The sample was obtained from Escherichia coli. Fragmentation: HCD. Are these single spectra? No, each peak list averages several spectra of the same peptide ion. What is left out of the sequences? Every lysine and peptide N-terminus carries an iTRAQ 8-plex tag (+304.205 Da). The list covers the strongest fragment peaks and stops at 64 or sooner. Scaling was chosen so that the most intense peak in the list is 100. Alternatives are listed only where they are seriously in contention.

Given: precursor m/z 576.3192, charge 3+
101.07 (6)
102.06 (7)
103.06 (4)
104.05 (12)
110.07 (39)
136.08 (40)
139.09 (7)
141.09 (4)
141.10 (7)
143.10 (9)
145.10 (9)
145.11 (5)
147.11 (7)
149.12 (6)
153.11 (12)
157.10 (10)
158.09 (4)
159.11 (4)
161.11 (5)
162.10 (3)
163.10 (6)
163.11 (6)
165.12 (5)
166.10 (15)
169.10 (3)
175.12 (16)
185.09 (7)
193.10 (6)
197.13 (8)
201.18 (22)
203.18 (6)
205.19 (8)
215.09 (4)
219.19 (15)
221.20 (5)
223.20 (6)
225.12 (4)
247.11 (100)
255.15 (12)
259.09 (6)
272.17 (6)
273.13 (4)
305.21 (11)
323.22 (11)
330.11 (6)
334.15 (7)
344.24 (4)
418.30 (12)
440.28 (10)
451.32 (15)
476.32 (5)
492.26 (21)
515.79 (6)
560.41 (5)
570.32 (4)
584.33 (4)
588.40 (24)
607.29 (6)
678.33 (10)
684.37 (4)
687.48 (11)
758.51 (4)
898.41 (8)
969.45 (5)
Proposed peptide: IGIVAAGYADGYPR (99%)
Mods: only the fixed ones | Calculated mass: 1725.9357 Da | Explained intensity: 30% | Backbone bonds with an ion: 10 of 13
Marked peaks:
imm Y 136.08
y1-NH3 158.09
y1 175.12
y2-NH3 255.15
y2 272.17
intact tag 305.21
b1 418.30
y4 492.26
a3 560.41
prec-H2O+++ 570.32
b3 588.40
y5 607.29
y6 678.33
b4 687.48
b5 758.51
y8 898.41
y9 969.45